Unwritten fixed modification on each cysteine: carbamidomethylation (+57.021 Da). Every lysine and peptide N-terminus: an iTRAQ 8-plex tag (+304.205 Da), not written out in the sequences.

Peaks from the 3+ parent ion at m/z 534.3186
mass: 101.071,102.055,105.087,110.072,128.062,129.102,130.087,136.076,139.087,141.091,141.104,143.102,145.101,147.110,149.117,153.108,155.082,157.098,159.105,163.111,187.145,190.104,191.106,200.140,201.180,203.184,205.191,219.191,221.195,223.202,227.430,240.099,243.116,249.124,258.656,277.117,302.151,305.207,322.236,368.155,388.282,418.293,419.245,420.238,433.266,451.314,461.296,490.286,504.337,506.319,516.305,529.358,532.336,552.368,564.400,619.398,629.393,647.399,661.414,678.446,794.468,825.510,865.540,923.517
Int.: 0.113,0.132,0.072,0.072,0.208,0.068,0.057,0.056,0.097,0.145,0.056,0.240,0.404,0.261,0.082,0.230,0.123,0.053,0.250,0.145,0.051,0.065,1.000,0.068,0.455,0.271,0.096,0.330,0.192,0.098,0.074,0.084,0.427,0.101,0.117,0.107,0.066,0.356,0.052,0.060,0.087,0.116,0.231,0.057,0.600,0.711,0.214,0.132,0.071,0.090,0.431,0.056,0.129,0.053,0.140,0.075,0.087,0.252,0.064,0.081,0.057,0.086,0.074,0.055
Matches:
1. QTIFENLK [high, 99%]
Modifications: only the fixed ones
Precursor mass error: -6.6 ppm
Precursor neutral mass: 1599.934 Da
Interpreted peaks:
- y1+, 451.31
- y2+, 564.40
- y3+, 678.45
- b1+, 433.27
- b3+, 647.40
- b4+, 794.47
- b5+, 923.52
- y3-NH3+, 661.41
- b2-H2O+, 516.31
- b3-H2O+, 629.39
- a2+, 506.32
- a3+, 619.40
- Q immonium, 101.07
- E immonium, 102.06

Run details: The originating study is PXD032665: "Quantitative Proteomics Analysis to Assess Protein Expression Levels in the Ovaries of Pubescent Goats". The sample was taken from Capra hircus. The sample: strain: Anhui white goat; material: ovary; itraq mix: prepubertal and pubertal ovaries. Protease used: trypsin. Measurements were performed with Q Exactive HF as the instrument.